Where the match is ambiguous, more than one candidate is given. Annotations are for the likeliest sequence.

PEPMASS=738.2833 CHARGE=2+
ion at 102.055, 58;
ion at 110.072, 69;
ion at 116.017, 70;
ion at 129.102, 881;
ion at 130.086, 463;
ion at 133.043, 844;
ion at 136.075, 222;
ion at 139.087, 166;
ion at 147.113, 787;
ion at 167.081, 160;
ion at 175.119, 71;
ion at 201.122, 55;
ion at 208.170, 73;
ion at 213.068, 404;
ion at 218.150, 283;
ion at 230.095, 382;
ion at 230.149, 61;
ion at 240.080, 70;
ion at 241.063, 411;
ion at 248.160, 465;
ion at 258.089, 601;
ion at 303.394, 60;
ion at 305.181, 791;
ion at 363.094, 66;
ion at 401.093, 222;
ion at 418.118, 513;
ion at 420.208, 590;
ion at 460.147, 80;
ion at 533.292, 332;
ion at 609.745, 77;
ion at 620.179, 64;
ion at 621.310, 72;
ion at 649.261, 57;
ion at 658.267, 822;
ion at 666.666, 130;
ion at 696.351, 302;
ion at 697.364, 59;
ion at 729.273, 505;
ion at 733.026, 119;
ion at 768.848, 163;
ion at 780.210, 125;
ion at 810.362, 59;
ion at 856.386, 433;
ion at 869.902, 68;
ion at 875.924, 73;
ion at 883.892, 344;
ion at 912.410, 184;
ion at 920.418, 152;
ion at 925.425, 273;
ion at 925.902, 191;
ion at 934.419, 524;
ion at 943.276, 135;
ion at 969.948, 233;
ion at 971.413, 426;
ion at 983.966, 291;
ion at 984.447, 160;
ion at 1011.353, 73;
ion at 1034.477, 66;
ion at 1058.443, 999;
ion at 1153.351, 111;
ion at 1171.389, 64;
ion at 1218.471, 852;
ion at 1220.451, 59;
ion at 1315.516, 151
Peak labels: 129.102 (y1-H2O), 130.086 (y1-NH3), 133.043 (a1), 136.075 (immonium Y), 147.113 (y1), 201.122 (y2-NH3), 218.150 (y2), 230.095 (a2), 240.080 (b2-H2O), 258.089 (b2), 305.181 (y3), 363.094 (internal C[Carbamidomethyl]SD), 418.118 (b3), 420.208 (y4), 460.147 (internal PC[Carbamidomethyl]SD), 533.292 (y5), 609.745 (y10++), 620.179 (b5), 649.261 (y11-H2O++), 658.267 (y11++), 696.351 (y6), 729.273 (p-H2O++), 780.210 (b6), 856.386 (y7), 943.276 (b7), 971.413 (y8), 1058.443 (y9), 1171.389 (b9), 1218.471 (y10), 1315.516 (y11)
Assignment: C[Carbamidomethyl]PC[Carbamidomethyl]SDC[Carbamidomethyl]YLDSAK [secure, 99%]
Backbone bonds with an ion: 11 of 11; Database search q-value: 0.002; Cleavage: one end was not made by the enzyme

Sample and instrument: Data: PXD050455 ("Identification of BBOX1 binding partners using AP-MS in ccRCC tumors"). The sample was prepared from Homo sapiens. The study tests whether BBOX1, a carnitine-synthesis hydroxylase that is underexpressed in clear cell renal cell carcinoma, acts as a tumor suppressor. HA-tag immunoprecipitation followed by mass spectrometry was run on xenograft tumors grown from ccRCC cells with or without BBOX1 expression, to find BBOX1 binding partners. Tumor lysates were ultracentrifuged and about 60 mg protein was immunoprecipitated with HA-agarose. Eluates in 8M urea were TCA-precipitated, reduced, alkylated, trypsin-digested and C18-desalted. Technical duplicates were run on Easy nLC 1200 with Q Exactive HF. Digestion was done with trypsin. Acquisition details: instrument Q Exactive HF, fragmentation HCD.